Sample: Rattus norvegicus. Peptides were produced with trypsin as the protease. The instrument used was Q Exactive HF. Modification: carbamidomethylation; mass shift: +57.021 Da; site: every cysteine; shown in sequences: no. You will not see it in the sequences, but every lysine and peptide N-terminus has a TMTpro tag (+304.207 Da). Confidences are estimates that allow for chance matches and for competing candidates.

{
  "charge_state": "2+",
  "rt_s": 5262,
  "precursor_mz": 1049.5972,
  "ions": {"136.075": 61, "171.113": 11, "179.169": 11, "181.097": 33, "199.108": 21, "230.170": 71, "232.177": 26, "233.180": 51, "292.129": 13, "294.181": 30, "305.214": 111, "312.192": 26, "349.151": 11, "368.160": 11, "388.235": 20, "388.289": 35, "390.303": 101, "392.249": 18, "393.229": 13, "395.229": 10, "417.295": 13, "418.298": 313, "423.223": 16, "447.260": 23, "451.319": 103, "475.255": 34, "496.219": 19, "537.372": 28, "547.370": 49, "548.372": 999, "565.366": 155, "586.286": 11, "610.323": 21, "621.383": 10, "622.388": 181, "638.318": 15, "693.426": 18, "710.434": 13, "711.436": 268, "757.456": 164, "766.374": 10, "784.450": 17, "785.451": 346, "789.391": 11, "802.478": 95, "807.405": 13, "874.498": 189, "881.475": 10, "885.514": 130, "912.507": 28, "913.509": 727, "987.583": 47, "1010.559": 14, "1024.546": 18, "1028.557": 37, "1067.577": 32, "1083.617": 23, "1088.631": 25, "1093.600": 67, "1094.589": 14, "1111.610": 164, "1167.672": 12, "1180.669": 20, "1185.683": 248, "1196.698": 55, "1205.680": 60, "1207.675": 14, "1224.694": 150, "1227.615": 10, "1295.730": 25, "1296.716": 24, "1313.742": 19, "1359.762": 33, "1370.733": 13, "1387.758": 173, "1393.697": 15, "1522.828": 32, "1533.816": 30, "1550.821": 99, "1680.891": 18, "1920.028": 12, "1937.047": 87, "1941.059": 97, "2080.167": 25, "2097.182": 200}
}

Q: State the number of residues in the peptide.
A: 12 residues.

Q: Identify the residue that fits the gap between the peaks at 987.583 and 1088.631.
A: The interval measures 101.048 and matches threonine (T), residue mass 101.048.

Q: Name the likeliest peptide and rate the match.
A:
- LFGYQPTIYYPK, 0.99

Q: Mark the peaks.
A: [(451.319, "y1 +K"), (548.372, "y2 +P"), (711.436, "y3 +Y"), (874.498, "y4 +Y"), (987.583, "y5 +I"), (1088.631, "y6 +T"), (1185.683, "y7 +P"), (1313.742, "y8 +Q"), (1533.816, "y10 +GY"), (1680.891, "y11 +F"), (418.298, "b1 +L"), (565.366, "b2 +F"), (622.388, "b3 +G"), (785.451, "b4 +Y"), (913.509, "b5 +Q"), (1010.559, "b6 +P"), (1111.610, "b7 +T"), (1224.694, "b8 +I"), (1387.758, "b9 +Y"), (1550.821, "b10 +Y"), (693.426, "y3-H2O"), (1167.672, "y7-H2O"), (1295.730, "y8-H2O"), (1296.716, "y8-NH3"), (1093.600, "b7-H2O"), (1094.589, "b7-NH3"), (1207.675, "b8-NH3"), (1370.733, "b9-NH3"), (390.303, "a1"), (537.372, "a2"), (757.456, "a4"), (885.514, "a5"), (1083.617, "a7"), (1196.698, "a8"), (1359.762, "a9"), (1522.828, "a10"), (171.113, "internal PT-CO"), (181.097, "internal PT-H2O"), (199.108, "internal PT"), (292.129, "internal YQ"), (294.181, "internal PTI-H2O"), (312.192, "internal PTI"), (349.151, "internal GYQ"), (368.160, "internal FGY"), (475.255, "internal PTIY"), (496.219, "internal FGYQ"), (638.318, "internal PTIYY"), (136.075, "Imm-Y"), (305.214, "tag ion")]

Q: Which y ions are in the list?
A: y1, y2, y3, y4, y5, y6, y7, y8, y10 and y11.

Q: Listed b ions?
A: b1, b2, b3, b4, b5, b6, b7, b8, b9 and b10.